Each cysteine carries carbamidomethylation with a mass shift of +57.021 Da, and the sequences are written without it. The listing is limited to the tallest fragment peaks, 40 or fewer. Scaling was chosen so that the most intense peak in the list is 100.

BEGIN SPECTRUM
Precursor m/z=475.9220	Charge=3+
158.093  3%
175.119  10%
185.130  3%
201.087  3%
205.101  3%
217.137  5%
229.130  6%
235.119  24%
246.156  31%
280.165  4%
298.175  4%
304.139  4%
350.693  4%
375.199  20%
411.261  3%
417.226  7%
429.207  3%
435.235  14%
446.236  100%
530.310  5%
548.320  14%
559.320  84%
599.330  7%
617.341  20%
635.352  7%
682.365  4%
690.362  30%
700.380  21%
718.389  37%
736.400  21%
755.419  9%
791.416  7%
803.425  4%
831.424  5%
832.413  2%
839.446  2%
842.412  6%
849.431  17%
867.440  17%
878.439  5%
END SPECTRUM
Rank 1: HPSILSTMIAEAR (secure)
Modified residues: none
Matched intensity: 88%
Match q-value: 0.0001
Measured neutral mass: 1424.744 Da
Order taken from the database: H1-P2, S3-I4
Explained peaks: 446.24 is y4; 559.32 is y5; 718.39 is b7-H2O; 246.16 is y2; 690.36 is y6; 235.12 is b2; 736.40 is b7; 375.20 is y3; 617.34 is b6-H2O; 867.44 is b8; 849.43 is b8-H2O; 435.24 is b4; 548.32 is b5; 175.12 is y1; 417.23 is b4-H2O; 635.35 is b6; 791.42 is y7; 229.13 is y2-NH3; 878.44 is y8; 530.31 is b5-H2O; 298.18 is internal PSI; 304.14 is b3-H2O; 280.17 is y5++; 158.09 is y1-NH3; 185.13 is internal IA; 429.21 is y4-NH3; 201.09 is internal AE; 411.26 is internal PSIL; 839.45 is a8

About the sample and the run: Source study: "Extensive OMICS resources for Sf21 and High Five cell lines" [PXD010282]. Species listed for the study: Spodoptera frugiperda and Trichoplusia ni. Sample details: strain: High Five; material: cells; extract: tryptic peptides, high pH reversed-phase prefractionated; method: MaxQuant Andromeda peak list, HCD FTMS. Protease: trypsin. Fragment peaks have been charge-reduced to 1+ wherever their charge could be determined.